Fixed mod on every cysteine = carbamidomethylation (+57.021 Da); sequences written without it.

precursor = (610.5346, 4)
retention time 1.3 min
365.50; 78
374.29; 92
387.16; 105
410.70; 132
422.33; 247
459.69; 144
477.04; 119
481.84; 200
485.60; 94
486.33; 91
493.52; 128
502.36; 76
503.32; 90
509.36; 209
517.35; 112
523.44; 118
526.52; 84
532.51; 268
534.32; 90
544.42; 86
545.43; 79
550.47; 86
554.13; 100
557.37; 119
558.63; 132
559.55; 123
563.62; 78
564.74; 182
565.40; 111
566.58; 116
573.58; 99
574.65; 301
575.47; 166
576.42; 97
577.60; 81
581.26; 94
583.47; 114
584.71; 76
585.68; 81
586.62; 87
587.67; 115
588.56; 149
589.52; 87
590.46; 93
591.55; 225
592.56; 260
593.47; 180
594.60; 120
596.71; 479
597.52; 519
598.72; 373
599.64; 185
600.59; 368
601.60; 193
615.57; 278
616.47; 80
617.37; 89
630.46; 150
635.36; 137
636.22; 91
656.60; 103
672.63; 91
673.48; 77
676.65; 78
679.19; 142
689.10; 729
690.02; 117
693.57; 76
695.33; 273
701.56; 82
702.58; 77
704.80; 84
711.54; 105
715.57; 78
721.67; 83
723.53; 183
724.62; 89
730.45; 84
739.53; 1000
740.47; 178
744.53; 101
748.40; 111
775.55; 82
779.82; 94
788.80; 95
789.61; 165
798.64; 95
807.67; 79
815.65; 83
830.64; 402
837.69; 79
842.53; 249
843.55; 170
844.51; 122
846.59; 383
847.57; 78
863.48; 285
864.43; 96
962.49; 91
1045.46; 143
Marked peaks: y12^2 = 739.53; y11^2 = 689.10; y14^2 = 846.59; y5 = 574.65; b8 = 863.48; y10^2 = 615.57; b10^2 = 532.51; b6 = 635.36; b7 = 748.40; b4 = 387.16; b8 M+1 = 864.43; y3 = 374.29; b9 = 962.49; b5 = 534.32; y4 = 503.32; y8^2 = 502.36
What it could be:
1. AGEEFTIDVTFPEEYHAENLK	99%
PTMs: none; Formula: C110H159N25O38; Intensity explained: 26%; Cleavages seen: 12 of 20; Precursor neutral mass: 2438.109 Da; Stretches of unproven order: A1-E4, P12-E13, E14-H16, N19-K21

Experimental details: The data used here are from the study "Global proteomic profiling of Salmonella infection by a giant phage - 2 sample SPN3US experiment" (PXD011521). Digestion protease: trypsin. Recorded on LTQ Orbitrap Velos. Low-resolution MS/MS; allow 0.5 m/z on fragment masses.